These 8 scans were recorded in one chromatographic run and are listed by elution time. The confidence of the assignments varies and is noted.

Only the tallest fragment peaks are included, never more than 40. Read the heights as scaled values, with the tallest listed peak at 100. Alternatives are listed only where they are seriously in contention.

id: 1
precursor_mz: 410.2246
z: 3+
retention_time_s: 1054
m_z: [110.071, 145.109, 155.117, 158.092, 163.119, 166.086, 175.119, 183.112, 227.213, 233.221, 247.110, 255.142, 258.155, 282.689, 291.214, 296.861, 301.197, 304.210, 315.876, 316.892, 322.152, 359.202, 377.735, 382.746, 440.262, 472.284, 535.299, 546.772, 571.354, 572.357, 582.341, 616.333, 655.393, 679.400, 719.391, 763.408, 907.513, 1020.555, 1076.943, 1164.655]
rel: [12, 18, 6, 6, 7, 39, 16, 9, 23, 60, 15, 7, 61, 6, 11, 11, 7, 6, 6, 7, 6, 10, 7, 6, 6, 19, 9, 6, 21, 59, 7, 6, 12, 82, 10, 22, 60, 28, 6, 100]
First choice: (itraq4)-FK(itraq4)DIDM(ox)R (45%)
Fragment ions:
b3: 679.400
y2-CH4SO: 258.155
b5: 907.513
whole tag: 145.109
y1: 175.119
y1-NH3: 158.092
y2: 322.152
b2++: 282.689

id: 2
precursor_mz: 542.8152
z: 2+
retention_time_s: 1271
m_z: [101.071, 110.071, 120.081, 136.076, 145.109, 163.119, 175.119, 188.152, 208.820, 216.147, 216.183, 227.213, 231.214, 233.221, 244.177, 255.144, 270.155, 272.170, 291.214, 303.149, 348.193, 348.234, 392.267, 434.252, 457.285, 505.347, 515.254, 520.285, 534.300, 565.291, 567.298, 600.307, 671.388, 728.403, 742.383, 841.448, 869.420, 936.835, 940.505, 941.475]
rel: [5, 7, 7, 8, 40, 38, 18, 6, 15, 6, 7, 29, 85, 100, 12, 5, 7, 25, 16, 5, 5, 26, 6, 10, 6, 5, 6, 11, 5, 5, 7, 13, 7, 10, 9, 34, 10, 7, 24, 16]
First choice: (itraq4)-VVNINEPR (85%)
Theoretical neutral mass: 1083.6158 Da
Fragment ions:
whole tag: 145.109
y7: 841.448
y2: 272.170
y1: 175.119
b1: 244.177
y6: 742.383
a1: 216.183
b3: 457.285
y4: 515.254
parent-NH3++: 534.300
y2-NH3: 255.144

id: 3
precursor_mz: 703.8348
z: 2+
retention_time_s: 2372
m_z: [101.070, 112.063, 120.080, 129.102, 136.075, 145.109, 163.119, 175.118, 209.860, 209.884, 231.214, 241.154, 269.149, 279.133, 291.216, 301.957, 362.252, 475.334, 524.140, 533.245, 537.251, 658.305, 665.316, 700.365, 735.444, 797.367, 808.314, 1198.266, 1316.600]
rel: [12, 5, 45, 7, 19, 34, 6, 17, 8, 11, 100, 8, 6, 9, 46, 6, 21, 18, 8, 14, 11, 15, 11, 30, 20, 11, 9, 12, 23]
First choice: none found

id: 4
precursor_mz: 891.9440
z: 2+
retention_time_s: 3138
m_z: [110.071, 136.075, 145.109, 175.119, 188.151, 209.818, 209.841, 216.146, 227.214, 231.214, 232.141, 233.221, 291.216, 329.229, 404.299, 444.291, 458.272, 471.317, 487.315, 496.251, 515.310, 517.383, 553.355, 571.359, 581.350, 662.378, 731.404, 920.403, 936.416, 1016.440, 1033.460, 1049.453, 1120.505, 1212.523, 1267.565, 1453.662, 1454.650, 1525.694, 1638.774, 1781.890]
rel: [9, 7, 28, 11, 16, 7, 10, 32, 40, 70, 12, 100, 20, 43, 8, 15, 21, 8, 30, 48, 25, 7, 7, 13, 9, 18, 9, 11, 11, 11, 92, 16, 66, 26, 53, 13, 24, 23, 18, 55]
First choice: (itraq4)-ALWFSPPNNDGYTR via the M+1 peak (90%)
Theoretical neutral mass: 1780.8655 Da
Fragment ions:
y9: 1033.460
y10: 1120.505
y11: 1267.565
y4: 496.251
b2: 329.229
b1: 216.146
a3: 487.315
whole tag: 145.109
b3: 515.310
b4: 662.378
a1: 188.151
y12: 1453.662
y1: 175.119
y9-NH3: 1016.440
y8: 936.416
b5-H2O: 731.404
imm Y: 136.075

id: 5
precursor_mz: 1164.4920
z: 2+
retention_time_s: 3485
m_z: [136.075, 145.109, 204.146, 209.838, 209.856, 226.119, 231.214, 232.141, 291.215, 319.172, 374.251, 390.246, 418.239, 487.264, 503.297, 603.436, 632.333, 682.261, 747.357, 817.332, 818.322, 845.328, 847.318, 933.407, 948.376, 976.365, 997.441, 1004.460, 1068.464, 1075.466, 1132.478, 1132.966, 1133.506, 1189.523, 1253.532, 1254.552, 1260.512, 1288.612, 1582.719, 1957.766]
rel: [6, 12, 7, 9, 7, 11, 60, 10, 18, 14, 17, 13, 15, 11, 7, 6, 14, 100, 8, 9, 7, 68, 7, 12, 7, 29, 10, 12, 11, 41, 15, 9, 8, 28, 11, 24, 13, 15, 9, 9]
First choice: (itraq4)-SSVC(mmts)DYMVNAAADDEEM(ox)K(itraq4) (99%)
Theoretical neutral mass: 2326.9669 Da
Fragment ions:
b5: 682.261
b6: 845.328
b7: 976.365
y1: 291.215
y2-CH4SO: 374.251
y11-CH4SO: 1288.612
b3: 418.239
y4-CH4SO: 632.333
b2: 319.172
a3: 390.246
b10: 1260.512
whole tag: 145.109
y8-CH4SO: 1004.460
y10: 1253.532
y8: 1068.464
b1: 232.141
y13-CH4SO: 1582.719
a6: 817.332
y5-CH4SO: 747.357
a7: 948.376
y3-CH4SO: 503.297
a1: 204.146
imm Y: 136.075

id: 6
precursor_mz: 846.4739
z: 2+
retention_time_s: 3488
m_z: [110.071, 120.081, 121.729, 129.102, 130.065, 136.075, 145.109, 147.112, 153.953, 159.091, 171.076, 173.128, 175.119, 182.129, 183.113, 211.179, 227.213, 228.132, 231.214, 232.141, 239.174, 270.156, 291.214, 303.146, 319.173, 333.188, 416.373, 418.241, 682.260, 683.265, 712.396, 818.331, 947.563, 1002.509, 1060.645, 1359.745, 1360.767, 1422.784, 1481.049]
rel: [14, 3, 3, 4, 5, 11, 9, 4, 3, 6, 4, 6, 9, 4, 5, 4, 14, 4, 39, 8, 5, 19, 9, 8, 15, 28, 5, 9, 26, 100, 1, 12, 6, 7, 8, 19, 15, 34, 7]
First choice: (ac)-ARPPILSVALPSDTGR (80%)
Fragment ions:
y14: 1422.784
y3: 333.188
b13: 1359.745
b2: 270.156
y1: 175.119
b10: 1060.645
y2: 232.141
y10: 1002.509
b9: 947.563

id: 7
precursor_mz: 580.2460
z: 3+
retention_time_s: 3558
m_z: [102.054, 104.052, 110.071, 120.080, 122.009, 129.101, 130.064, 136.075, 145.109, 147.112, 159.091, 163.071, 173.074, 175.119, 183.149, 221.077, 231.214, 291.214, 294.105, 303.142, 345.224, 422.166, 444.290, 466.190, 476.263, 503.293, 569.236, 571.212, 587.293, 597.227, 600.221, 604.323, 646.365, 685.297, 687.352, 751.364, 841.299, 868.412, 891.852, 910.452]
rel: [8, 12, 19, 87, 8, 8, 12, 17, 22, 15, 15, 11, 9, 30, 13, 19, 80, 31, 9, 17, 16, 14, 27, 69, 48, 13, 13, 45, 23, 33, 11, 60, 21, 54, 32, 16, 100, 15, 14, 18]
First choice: (itraq4)-C(mmts)TAMEDFM(ox)QGMLR (99%)
Theoretical neutral mass: 1737.7139 Da
Fragment ions:
b6: 841.299
imm F: 120.080
b3: 466.190
y5: 604.323
y4: 476.263
b4: 597.227
y1: 175.119
y5-NH3: 587.293
whole tag: 145.109
y6: 751.364
a4: 569.236
imm M: 104.052
b1: 294.105
imm E: 102.054

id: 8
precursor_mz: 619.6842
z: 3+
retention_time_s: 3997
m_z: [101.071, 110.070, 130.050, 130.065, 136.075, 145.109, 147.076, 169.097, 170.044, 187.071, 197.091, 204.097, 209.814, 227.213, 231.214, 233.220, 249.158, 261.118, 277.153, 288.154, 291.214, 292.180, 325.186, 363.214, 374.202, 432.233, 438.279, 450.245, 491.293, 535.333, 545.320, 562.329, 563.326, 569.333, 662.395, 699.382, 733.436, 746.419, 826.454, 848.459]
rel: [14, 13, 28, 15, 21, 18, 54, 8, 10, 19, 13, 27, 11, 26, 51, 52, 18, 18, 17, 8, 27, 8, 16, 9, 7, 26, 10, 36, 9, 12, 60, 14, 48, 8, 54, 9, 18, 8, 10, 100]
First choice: (itraq4)-IM(ox)LDIIDAIHAAEK(itraq4) (60%)
Fragment ions:
y1: 291.214
whole tag: 145.109
y4: 562.329
imm H: 110.070
y5: 699.382
y3: 491.293
b5: 746.419

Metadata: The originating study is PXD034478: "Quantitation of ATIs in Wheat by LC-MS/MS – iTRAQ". Species in the dataset: Triticum aestivum and Triticum turgidum subsp. durum. Amylase/trypsin inhibitors (ATIs) were silenced in common wheat (Bobwhite, by RNAi) and durum wheat (Svevo, by CRISPR-Cas9 editing), and controls and silenced lines were compared by several LC-MS/MS quantitation approaches. In this iTRAQ dataset each durum or common wheat repetition combined the control cultivar (two channels) and one silenced line (two channels) in a 4-plex, fractionated into 12 high-pH fractions. The sample: material: wholemeal flour (grain); extract: total extractable protein (50% 1-propanol, Tris-HCl, DTT), tryptic peptides; itraq mix: control cultivar (114, 116) and ATI-silenced line (115, 117). Digestion protease: trypsin. Mass spectrometer: Q Exactive HF.